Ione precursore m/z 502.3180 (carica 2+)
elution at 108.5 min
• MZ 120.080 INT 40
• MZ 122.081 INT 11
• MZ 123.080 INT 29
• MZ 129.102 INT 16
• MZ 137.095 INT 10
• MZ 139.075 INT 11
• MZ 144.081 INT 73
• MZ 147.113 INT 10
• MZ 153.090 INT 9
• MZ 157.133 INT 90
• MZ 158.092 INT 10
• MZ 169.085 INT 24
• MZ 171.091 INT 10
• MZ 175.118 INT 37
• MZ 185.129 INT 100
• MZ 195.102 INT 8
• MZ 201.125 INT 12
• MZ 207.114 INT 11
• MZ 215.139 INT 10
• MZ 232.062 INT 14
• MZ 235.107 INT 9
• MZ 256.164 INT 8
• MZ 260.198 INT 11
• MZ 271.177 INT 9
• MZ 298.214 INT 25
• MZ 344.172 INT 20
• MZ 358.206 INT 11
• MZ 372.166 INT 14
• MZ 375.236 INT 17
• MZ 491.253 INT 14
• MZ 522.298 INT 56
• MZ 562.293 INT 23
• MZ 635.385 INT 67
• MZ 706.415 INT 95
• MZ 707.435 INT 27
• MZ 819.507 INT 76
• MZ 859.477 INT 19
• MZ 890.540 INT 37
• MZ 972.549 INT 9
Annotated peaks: {"immonium F": 120.080, "a2": 157.133, "y1-NH3": 158.092, "y1": 175.118, "b2": 185.129, "int SL": 201.125, "int FS-CO": 207.114, "int FS": 235.107, "int ALA": 256.164, "y2-NH3": 271.177, "b3": 298.214, "y3-NH3": 358.206, "y3": 375.236, "y4": 522.298, "y5": 635.385, "y6": 706.415, "y7": 819.507, "y8": 890.540}
Suggested sequence: LALALFSLR
Estimated probability: 99%
Modified residues: none | Error: -1.1 ppm | Source protein: Polyprenol dehydrogenase (Dhrsx, A0A8J8YGQ6) | Residues: 212-220 | Species: Rattus norvegicus | Order not shown by the fragments: S7-L8

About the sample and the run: Taxonomy: Rattus norvegicus. The digest was prepared with trypsin. Spectra from Q Exactive.